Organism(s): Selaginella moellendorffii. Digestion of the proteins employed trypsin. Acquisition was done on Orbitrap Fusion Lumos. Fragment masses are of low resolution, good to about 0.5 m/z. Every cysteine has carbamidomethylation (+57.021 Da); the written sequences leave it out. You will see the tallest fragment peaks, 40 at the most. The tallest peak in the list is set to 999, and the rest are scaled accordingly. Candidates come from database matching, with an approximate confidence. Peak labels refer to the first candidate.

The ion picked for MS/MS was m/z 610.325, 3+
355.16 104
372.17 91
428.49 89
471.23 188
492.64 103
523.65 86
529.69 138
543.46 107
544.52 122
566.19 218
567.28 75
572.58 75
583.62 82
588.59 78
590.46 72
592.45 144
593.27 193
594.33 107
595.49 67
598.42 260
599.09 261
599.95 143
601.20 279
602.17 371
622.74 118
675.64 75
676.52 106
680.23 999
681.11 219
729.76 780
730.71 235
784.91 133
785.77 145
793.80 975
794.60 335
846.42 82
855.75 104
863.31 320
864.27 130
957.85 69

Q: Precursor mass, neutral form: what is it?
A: Using (m/z − 1.00728) × 3, the mass is 1827.953 Da.

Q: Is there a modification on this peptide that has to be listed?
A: Yep: oxidation on M7.

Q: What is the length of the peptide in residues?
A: 16 amino acid residues.

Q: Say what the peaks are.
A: 680.23: y12++; 793.80: y14++; 729.76: y13++; 602.17: y5; 566.19: y10++; 471.23: b4; 622.74: y11++; 355.16: b3-NH3; 492.64: y9++; 372.17: b3; 428.49: y8++; 846.42: b7; 572.58: y15+++

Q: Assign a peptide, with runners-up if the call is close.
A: NEQVDLM[Oxidation]KPGVTVNLR
Confidence: high
Alternatives: n/a

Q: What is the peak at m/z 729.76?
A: Assignment for m/z 729.76: y13++, i.e. the last 13 residues (VDLMKPGVTVNLR), charge 2+.

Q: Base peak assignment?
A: You are looking at y12++ at m/z 680.23, which corresponds to the last 12 residues (DLMKPGVTVNLR), charge 2+.

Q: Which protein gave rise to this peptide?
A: Single-stranded DNA binding protein Ssb-like OB fold domain-containing protein (SELMODRAFT_271333, D8S5Z5), residues 69 to 84.